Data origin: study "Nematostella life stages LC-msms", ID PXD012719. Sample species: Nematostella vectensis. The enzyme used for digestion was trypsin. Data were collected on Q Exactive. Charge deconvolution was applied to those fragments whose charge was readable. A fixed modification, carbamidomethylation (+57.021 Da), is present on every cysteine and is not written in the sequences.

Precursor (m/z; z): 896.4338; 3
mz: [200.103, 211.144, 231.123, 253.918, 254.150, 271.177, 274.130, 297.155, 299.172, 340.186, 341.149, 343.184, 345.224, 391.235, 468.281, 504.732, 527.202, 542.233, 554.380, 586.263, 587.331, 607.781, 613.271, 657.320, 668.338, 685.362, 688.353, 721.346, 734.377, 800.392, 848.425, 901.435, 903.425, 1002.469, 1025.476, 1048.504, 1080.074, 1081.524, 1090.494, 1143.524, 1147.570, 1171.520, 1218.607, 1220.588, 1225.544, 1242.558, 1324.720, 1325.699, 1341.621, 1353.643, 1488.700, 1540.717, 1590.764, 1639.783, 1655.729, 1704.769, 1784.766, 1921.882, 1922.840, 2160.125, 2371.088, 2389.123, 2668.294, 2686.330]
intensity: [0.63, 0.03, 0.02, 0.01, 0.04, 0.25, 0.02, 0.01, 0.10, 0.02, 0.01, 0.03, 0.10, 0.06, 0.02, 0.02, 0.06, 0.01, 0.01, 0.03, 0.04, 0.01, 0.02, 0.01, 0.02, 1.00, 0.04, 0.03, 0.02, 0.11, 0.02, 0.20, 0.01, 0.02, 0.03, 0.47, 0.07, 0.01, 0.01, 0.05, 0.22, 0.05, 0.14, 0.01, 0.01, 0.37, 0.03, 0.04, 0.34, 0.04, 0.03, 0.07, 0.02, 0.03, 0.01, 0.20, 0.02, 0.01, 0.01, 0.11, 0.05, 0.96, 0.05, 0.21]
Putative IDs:
1. GAAVPLEKHENCYAVFTDPQDVAR - 0.99
Mods: only the fixed ones | Elemental formula: C117H179N33O38S | Calculated mass: 2686.2809 Da | Share of listed intensity explained: 67% | Protein: phosphoenolpyruvate carboxykinase (GTP) (NEMVEDRAFT_v1g166166, A7S416) | Residues: 55-78 | Order taken from the database: G1-A3, P5-E7, K8-E10, N11-Y13, P19-D21, V22-R24
Annotated peaks:
m/z 345.22: y3
m/z 685.36: y6
m/z 343.18: y6++
m/z 800.39: y7
m/z 901.44: y8
m/z 1048.50: y9
m/z 1147.57: y10
m/z 1218.61: y11
m/z 1655.73: y14
m/z 1025.48: y17++
m/z 2389.12: y20
m/z 200.10: b3
m/z 299.17: b4
m/z 1540.72: b14
m/z 1639.78: b15
m/z 668.34: y6-NH3
m/z 2371.09: y20-H2O
m/z 271.18: a4
m/z 211.14: int(PL)
m/z 340.19: int(PLE)
m/z 468.28: int(PLEK)
m/z 734.38: int(PLEKHE)